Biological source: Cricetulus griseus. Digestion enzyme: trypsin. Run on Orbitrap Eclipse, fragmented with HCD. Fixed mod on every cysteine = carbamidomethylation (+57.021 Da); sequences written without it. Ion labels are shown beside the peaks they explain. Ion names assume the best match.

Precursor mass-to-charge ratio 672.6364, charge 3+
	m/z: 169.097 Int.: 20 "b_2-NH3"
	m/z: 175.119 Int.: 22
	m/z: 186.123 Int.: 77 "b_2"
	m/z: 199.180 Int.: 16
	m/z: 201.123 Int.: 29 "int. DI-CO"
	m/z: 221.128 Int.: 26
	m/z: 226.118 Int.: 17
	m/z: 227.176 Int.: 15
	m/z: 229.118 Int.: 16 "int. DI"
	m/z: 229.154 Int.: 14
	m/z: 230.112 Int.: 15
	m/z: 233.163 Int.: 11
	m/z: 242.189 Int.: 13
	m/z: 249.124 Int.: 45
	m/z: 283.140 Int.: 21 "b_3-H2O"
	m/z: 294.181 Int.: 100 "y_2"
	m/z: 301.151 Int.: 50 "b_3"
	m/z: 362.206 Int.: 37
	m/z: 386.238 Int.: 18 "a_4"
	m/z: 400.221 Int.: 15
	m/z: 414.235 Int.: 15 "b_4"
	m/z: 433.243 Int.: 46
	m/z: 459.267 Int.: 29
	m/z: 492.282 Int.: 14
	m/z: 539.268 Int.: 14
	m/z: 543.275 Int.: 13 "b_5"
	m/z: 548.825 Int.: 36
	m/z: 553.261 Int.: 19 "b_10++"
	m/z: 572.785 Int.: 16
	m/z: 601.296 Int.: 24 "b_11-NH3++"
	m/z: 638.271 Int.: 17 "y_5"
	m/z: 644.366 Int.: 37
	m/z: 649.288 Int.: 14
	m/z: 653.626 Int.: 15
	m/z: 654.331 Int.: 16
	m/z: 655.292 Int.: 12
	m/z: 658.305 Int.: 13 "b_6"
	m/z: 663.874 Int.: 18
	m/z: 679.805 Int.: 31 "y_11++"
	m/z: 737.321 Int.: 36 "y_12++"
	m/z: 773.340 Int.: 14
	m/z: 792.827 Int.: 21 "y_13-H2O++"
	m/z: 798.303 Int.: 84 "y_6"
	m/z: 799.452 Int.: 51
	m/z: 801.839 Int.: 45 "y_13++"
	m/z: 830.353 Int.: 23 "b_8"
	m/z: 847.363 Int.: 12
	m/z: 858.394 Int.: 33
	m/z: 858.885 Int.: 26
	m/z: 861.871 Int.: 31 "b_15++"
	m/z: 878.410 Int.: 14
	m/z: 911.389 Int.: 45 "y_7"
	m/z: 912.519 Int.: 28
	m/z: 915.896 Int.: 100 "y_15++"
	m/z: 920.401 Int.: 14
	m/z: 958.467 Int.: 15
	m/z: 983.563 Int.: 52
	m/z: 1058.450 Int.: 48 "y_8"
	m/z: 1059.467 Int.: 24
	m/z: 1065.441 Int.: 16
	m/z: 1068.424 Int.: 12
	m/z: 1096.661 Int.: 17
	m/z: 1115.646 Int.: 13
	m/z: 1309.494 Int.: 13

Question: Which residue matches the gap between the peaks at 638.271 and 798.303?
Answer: The difference is 160.032, which corresponds to cysteine (C) with carbamidomethylation, residue mass 160.031.

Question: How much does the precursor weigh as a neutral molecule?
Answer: From (m/z − 1.00728) × 3 we get 2014.887 Da.

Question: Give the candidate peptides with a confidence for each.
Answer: GKDIEDGDKFICNDDFK (confidence 99%)

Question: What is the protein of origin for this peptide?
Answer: Cullin-4B (A0A8C2LCL8), residues 856 to 872 (shared; other genes: 2).